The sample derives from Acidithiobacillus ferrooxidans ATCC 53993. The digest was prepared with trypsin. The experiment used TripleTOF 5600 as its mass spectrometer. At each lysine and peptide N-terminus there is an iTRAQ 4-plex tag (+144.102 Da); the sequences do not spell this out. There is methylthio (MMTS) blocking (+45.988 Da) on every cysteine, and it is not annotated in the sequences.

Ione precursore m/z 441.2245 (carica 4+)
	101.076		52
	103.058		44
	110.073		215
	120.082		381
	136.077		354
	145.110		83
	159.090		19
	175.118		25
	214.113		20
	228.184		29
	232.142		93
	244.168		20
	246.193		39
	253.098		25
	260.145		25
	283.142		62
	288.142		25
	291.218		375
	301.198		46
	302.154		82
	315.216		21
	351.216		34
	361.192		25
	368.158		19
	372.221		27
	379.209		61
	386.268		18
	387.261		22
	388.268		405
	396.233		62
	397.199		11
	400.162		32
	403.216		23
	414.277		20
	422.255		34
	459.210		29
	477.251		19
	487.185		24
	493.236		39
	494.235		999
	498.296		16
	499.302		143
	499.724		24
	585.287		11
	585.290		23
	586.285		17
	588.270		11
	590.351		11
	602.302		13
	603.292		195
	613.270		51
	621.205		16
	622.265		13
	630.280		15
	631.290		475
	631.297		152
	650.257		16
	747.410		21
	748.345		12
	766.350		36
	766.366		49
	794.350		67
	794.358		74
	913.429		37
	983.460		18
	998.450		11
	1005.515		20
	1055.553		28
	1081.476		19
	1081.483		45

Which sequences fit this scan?
SFDHYFGTFQPK, probability 99%

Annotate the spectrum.
110.073 is imm(H), 120.082 is imm(F), 136.077 is imm(Y), 145.110 is cleaved tag, 232.142 is b1, 291.218 is y1, 351.216 is a2, 368.158 is internal YFG, 379.209 is b2, 388.268 is y2, 400.162 is internal FDH, 494.235 is b3, 499.302 is y3-NH3, 499.724 is b7++, 631.297 is b4, 747.410 is y5-NH3, 766.366 is a5, 794.358 is b5, 998.450 is b7, 1081.483 is b8-H2O

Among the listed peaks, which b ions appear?
b1, b2, b3, b4, b5 and b7.